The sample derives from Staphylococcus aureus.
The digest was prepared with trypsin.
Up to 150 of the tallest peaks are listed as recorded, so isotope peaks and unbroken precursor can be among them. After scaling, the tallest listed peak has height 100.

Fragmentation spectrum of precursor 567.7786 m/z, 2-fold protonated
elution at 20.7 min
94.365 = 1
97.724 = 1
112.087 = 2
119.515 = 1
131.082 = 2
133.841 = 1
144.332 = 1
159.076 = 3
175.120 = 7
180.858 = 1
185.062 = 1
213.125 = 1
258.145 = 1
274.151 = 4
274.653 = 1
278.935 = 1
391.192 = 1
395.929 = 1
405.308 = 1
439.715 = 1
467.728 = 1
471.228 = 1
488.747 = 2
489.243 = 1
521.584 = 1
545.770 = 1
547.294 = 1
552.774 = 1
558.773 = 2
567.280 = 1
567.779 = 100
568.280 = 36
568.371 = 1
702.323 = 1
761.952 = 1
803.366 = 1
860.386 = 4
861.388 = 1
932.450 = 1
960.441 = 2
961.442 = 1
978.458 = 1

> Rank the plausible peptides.
1. SAVGTGDRSER (high, 99%)

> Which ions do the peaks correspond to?
* 112.087 = imm R-NH3
* 131.082 = a2
* 159.076 = b2
* 175.120 = y1
* 258.145 = b3
* 391.192 = y3
* 488.747 = y9 2+
* 547.294 = y4
* 558.773 = p-H2O 2+
* 567.779 = p 2+
* 568.280 = p 2+ M+1
* 702.323 = y6-NH3
* 803.366 = y7-NH3
* 860.386 = y8-NH3
* 861.388 = y8-NH3 M+1
* 932.450 = a10
* 960.441 = b10
* 961.442 = b10 M+1

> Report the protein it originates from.
Peptide chain release factor 1 (prfA, P66018), residues 293 to 303.

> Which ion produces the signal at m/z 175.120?
The identity of the m/z 175.120 peak is y1: the last residue (R), charge 1+.

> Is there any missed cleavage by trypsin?
1 in total, after R8.

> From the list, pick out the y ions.
y1, y3, y4 and y9.